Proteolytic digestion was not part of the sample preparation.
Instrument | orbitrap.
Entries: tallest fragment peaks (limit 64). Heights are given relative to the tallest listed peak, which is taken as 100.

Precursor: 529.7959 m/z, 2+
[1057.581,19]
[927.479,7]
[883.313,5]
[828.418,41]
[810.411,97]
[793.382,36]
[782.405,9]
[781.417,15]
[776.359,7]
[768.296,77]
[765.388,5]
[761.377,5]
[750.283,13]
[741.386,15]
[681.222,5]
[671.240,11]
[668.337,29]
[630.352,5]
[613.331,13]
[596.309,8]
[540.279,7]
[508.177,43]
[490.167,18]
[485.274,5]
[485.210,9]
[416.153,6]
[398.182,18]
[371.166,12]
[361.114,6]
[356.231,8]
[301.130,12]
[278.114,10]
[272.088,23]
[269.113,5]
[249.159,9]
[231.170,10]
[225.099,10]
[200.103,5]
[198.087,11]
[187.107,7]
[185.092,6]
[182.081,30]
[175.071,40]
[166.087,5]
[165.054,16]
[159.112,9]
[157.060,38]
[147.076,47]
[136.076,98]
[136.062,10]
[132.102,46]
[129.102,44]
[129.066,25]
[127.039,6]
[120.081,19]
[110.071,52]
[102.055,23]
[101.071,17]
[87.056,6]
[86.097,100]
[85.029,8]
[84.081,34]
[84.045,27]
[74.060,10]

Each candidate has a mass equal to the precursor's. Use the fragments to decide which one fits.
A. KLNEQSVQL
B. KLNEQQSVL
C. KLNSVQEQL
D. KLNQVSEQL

Choice B, KLNEQQSVL. Matching the b and y ions to the spectrum gives 5 for A, 8 for B, 3 for C and 3 for D.

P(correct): 99%
Fragment ions: 84.045 [imm E-H2O] | 84.081 [imm K-NH3] | 86.097 [imm L/I] | 87.056 [imm N] | 101.071 [imm Q] | 102.055 [imm E] | 132.102 [y1] | 231.170 [y2] | 356.231 [b3] | 485.274 [b4] | 596.309 [b5-NH3] | 613.331 [b5] | 741.386 [b6] | 810.411 [b7-H2O] | 828.418 [b7] | 927.479 [b8]